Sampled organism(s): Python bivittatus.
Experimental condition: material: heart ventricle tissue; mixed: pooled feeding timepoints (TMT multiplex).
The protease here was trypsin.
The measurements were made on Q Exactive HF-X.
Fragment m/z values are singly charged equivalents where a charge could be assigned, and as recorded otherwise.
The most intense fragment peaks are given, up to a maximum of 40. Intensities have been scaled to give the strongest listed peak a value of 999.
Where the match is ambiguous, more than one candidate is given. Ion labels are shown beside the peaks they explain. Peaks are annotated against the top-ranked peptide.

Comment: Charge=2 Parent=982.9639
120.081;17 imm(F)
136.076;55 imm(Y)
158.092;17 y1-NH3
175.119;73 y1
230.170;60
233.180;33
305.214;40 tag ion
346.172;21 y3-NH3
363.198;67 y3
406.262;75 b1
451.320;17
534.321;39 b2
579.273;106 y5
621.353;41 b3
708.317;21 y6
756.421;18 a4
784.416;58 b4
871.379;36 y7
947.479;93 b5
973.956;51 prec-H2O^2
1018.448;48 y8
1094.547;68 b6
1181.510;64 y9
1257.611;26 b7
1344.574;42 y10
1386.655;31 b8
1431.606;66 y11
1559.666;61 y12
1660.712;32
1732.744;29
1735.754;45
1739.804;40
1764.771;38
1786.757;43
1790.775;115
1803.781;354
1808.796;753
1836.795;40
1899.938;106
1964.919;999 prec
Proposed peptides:
1. (+304.21)-TQSYYFYESESTR, probability 99%
PTMs: a TMTpro tag on the N-terminus
Error: +0.4 ppm
Share of listed intensity explained: 57%
Protein's organism: Python bivittatus
Observed mass: 1963.913 Da
Order not shown by the fragments: S9-E10, S11-T12